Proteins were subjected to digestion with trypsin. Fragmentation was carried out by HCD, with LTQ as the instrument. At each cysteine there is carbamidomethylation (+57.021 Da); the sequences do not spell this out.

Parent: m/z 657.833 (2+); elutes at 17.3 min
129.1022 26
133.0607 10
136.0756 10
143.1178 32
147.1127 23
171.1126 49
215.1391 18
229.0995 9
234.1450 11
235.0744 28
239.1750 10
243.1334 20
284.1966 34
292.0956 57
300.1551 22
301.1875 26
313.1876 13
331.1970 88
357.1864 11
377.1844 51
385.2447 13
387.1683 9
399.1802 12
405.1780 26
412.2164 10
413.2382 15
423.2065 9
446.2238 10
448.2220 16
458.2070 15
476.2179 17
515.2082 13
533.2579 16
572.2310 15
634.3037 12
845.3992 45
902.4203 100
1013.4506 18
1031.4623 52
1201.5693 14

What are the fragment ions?
147.1127 = y1 +K | 234.1450 = y2 +S | 331.1970 = y3 +P | 446.2238 = y4 +D | 533.2579 = y5 +S | 634.3037 = y6 +T | 845.3992 = y8 +PN | 423.2065 = y8++ | 902.4203 = y9 +G | 1031.4623 = y10 +E | 1201.5693 = y12 +GI | 171.1126 = b2 +LG | 284.1966 = b3 +I | 413.2382 = b4 +E | 129.1022 = y1-H2O | 313.1876 = y3-H2O | 1013.4506 = y10-H2O | 143.1178 = a2 | 385.2447 = a4 | 215.1391 = internal IE-CO | 243.1334 = internal IE | 300.1551 = internal GIE | 515.2082 = internal PNTSD

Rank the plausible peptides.
1. LGIEGPNTSDPSK - 99%

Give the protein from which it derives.
Coatomer subunit gamma (At4g34450, Q0WW26), residues 464 to 476.